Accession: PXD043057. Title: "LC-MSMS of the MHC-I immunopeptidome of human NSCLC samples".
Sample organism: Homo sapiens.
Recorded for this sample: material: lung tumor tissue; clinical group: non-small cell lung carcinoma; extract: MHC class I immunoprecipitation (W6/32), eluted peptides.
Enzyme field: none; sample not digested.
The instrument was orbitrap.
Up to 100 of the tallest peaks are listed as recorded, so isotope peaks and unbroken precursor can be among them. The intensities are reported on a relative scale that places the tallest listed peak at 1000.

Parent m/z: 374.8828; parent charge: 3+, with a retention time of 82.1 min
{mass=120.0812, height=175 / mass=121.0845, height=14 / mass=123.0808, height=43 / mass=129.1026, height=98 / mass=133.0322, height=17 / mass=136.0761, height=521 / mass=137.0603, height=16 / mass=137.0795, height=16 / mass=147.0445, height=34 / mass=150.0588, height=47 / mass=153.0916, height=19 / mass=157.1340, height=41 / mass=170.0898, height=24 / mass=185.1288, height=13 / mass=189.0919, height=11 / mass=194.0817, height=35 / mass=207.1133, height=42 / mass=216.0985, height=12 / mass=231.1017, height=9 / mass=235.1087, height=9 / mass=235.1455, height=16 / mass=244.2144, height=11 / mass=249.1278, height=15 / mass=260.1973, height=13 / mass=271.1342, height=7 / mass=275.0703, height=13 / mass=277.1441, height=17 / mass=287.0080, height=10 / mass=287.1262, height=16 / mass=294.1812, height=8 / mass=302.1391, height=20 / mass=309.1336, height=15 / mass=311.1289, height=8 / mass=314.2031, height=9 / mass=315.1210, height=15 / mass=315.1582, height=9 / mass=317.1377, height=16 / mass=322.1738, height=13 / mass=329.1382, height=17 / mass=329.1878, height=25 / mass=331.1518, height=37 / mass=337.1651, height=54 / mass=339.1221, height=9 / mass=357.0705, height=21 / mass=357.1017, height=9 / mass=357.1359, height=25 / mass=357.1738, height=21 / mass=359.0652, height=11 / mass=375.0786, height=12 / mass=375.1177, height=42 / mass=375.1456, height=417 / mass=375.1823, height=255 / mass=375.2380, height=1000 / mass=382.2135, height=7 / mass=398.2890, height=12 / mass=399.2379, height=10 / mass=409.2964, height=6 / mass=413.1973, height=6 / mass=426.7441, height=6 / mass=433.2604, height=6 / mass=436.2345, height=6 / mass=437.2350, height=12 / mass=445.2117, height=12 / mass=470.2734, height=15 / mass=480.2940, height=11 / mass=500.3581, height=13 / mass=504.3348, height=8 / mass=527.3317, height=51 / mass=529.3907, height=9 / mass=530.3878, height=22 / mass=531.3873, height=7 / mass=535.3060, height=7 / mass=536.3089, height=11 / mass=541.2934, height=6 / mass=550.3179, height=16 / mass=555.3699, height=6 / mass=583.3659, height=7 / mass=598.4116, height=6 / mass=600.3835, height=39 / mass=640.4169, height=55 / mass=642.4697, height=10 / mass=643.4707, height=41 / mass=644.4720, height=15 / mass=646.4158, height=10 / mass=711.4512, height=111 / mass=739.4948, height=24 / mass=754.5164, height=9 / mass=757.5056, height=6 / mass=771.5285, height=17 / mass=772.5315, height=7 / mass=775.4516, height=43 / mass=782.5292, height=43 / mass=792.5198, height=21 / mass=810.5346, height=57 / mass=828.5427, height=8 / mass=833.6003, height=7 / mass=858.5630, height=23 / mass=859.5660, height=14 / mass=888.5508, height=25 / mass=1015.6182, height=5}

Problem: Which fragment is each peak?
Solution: y1 +M at 150.0588, y2 +V at 249.1278, y5 +RLK at 646.4158, y6 +E at 775.4516, y8++ +AL at 480.2940, b2 +YA at 235.1087, a2 at 207.1133, internal-RLK at 398.2890, internal-LER at 399.2379, internal-ALER at 470.2734, internal-ERLK at 527.3317, imm Y at 136.0761, imm Y iso1 at 137.0795

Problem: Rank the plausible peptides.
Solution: YALERLKVM (prob. 0.99)

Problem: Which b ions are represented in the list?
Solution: b2.

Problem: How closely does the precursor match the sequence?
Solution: Error in ppm: -0.1 (calculated m/z 374.8828).